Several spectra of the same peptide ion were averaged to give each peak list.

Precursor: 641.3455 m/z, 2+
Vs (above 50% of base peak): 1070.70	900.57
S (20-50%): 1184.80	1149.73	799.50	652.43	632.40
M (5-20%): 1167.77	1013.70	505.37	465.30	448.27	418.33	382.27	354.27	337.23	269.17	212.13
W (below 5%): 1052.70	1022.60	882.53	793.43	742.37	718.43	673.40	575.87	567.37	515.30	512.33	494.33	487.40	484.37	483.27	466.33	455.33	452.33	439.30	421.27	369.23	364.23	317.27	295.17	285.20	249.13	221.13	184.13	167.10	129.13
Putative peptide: PNGLTFFSTGLK
Certainty: 99%
Bond coverage: 10 of 11 | Source protein: Serum paraoxonase/arylesterase 1 (Pon1, P55159) | Location: 59-70 | Protein's organism: Rattus norvegicus | Order taken from the database: L11-K12
Explained peaks:
* 317.27 = y3+
* 418.33 = y4+
* 505.37 = y5+
* 652.43 = y6+
* 799.50 = y7+
* 900.57 = y8+
* 1013.70 = y9+
* 1070.70 = y10+
* 1184.80 = y11+
* 212.13 = b2+
* 269.17 = b3+
* 382.27 = b4+
* 483.27 = b5+
* 1022.60 = b10+
* 129.13 = y1-H2O+
* 882.53 = y8-H2O+
* 1052.70 = y10-H2O+
* 1167.77 = y11-NH3+
* 364.23 = b4-H2O+
* 465.30 = b5-H2O+
* 184.13 = a2+
* 354.27 = a4+
* 632.40 = parent-H2O++

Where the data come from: The specimen is from Rattus norvegicus. The technique used to fragment the peptides was CID. Expect fragment mass errors of up to 0.5 m/z.